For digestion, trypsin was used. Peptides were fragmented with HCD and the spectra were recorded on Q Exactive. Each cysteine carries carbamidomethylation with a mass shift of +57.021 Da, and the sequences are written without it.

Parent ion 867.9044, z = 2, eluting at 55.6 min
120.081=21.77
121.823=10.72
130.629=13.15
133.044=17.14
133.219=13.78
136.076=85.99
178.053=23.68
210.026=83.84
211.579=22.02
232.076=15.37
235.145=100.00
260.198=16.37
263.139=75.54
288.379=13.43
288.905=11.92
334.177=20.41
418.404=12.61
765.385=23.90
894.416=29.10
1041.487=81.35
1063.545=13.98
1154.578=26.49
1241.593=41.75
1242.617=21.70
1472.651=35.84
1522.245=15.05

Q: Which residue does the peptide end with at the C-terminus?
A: Lysine [K].

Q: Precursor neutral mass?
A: From (m/z − 1.00728) × 2 we get 1733.794 Da.

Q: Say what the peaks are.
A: [(260.198, "y2"), (765.385, "y6"), (894.416, "y7"), (1041.487, "y8"), (1154.578, "y9"), (1241.593, "y10"), (1472.651, "y12"), (263.139, "b2"), (334.177, "b3"), (235.145, "a2"), (232.076, "internal-AC"), (120.081, "imm F"), (133.044, "imm C(cam)"), (136.076, "imm Y")]

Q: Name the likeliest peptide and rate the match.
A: VYACSIFENEDFLK (very strong, 99%)

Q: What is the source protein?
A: Protein-arginine deiminase type-4 (PADI4, Q9UM07), residues 308 to 321.

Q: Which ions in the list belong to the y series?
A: y2, y6, y7, y8, y9, y10 and y12.